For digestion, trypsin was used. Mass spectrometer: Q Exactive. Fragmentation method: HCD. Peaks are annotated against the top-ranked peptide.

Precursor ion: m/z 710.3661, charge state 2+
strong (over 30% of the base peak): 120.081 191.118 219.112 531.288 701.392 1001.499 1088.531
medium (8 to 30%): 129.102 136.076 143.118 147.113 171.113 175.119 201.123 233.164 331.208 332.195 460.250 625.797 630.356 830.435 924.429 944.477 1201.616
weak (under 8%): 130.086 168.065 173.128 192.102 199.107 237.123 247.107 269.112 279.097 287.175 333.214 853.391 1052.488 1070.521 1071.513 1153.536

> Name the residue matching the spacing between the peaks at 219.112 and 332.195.
The peaks are 113.083 apart, matching leucine or isoleucine (L/I) with residue mass 113.084.

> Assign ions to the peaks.
mz,ion
120.081,imm. F
143.118,internal-AV-CO
171.113,internal-AV
173.128,internal-LS-CO
175.119,y1
191.118,a2
201.123,internal-LS
219.112,b2
331.208,y3
332.195,b3
460.250,y4
531.288,y5
630.356,y6
701.392,y7
830.435,y8
944.477,y9
1001.499,y10
1070.521,y11-H2O
1071.513,b11-H2O
1088.531,y11
1201.616,y12

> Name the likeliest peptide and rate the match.
AFLSGNEAVAEGVR 0.99

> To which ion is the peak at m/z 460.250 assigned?
It is y4 at m/z 460.250: the last 4 residues (EGVR), charge 1+.

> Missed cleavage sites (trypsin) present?
No missed cleavages.

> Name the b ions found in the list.
b2 and b3.

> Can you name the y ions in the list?
y1, y3, y4, y5, y6, y7, y8, y9, y10, y11 and y12.